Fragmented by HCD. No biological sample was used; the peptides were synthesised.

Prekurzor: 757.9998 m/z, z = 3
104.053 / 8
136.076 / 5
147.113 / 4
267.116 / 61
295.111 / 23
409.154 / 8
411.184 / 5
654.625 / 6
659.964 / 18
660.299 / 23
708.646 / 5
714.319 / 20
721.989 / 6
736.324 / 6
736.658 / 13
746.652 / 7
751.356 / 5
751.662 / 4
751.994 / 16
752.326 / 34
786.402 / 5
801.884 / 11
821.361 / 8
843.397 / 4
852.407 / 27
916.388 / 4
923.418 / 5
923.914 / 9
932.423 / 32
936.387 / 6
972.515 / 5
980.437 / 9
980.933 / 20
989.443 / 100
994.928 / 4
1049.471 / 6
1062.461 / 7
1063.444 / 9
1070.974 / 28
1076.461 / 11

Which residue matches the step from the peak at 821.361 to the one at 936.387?
Observed 115.026, residue mass 115.027, matched to aspartate (D).

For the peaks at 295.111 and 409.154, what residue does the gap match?
Gap of 114.043 observed, consistent with residue mass 114.043 for asparagine (N).

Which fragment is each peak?
147.113 y1 +K | 821.361 y6 | 411.184 y6²⁺ | 936.387 y7 +D | 1049.471 y8 +L | 751.356 y12²⁺ | 801.884 y13²⁺ +T | 852.407 y14²⁺ +T | 932.423 y15²⁺ +C[Carbamidomethyl] | 989.443 y16²⁺ +N | 659.964 y16³⁺ | 1070.974 y17²⁺ +Y | 714.319 y17³⁺ | 295.111 b2 +MY | 409.154 b3 +N | 1063.444 b17²⁺ | 843.397 y14-H2O²⁺ | 923.418 y15-H2O²⁺ | 923.914 y15-NH3²⁺ | 980.437 y16-H2O²⁺ | 980.933 y16-NH3²⁺ | 1062.461 y17-NH3²⁺ | 916.388 b15-H2O²⁺ | 267.116 a2 | 751.994 precursor-H2O³⁺ | 752.326 precursor-NH3³⁺ | 104.053 imm(M) | 136.076 imm(Y) | 660.299 y16³⁺ iso1

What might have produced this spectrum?
MYNC[Carbamidomethyl]TTTHTLLDHC[Carbamidomethyl]TFEK
Chance of being right: 99%